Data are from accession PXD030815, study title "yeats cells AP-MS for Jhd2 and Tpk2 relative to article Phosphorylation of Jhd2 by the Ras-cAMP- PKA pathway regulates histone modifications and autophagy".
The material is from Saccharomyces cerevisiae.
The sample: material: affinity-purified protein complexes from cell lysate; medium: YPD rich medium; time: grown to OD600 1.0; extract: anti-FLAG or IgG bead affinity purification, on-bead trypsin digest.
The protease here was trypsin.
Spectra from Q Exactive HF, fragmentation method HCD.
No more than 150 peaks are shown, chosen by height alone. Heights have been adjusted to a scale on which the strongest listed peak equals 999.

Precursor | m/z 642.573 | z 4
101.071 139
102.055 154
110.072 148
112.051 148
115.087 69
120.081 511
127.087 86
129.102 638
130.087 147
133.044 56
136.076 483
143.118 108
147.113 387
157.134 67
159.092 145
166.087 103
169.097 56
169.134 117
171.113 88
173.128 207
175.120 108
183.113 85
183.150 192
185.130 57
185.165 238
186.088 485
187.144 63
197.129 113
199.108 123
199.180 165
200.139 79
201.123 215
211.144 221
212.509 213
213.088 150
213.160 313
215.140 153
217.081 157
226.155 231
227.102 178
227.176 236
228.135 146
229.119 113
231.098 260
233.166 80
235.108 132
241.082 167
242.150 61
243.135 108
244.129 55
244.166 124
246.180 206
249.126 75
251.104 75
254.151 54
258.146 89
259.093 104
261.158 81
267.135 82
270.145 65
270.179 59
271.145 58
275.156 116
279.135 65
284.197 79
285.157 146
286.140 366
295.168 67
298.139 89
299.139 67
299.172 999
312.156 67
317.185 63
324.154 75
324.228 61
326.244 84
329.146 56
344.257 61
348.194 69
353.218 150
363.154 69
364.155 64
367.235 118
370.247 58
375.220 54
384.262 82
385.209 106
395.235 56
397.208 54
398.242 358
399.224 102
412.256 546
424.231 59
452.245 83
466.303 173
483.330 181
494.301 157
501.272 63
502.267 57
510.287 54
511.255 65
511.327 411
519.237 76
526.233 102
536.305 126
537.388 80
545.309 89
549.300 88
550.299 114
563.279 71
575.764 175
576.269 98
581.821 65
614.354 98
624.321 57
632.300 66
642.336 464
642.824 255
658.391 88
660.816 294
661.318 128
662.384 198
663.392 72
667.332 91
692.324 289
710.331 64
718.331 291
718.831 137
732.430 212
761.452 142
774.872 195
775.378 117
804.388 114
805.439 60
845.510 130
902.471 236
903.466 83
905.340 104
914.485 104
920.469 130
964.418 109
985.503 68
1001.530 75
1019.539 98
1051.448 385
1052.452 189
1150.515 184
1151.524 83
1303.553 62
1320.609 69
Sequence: EEPKPEPLVLDGLVSC[Carbamidomethyl]HEYEVK (0.99)
Molecular formula: C114H179N27O38S
Bond coverage: 15 of 21
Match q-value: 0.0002
Source protein: CTD kinase subunit alpha (CTK1, Q03957)
Location: 471-492
Residues whose order the peaks leave open: P3-E6, P7-L8, E18-Y19
Peaks accounted for: a1 102.055, immonium H 110.072, y1-H2O 129.102, y1-NH3 130.087, immonium C(cam) 133.044, immonium Y 136.076, y1 147.113, a2 231.098, b2-H2O 241.082, y2 246.180, b2 259.093, internal GLV 270.179, internal LDG 286.140, internal PEP 324.154, internal LVL 326.244, y3 375.220, internal VLDG 385.209, internal LDGL 399.224, b9-H2O^2+ 501.272, y8^2+ 526.233, internal PEPLV 536.305, internal PKPEP 549.300, b5-H2O 563.279, y9^2+ 575.764, y9^2+ isotope 576.269, y10^2+ 632.300, y11^2+ 660.816, y11^2+ isotope 661.318, internal PKPEPL 662.384, internal PKPEPL isotope 663.392, y5 667.332, b6-H2O 692.324, b6 710.331, y12^2+ 718.331, y12^2+ isotope 718.831, y13^2+ 774.872, y13^2+ isotope 775.378, y6 804.388, b8-H2O 902.471, b8-H2O isotope 903.466, b8 920.469, y7 964.418, b9-H2O 1001.530, b9 1019.539, y8 1051.448, y8 isotope 1052.452, y9 1150.515, y9 isotope 1151.524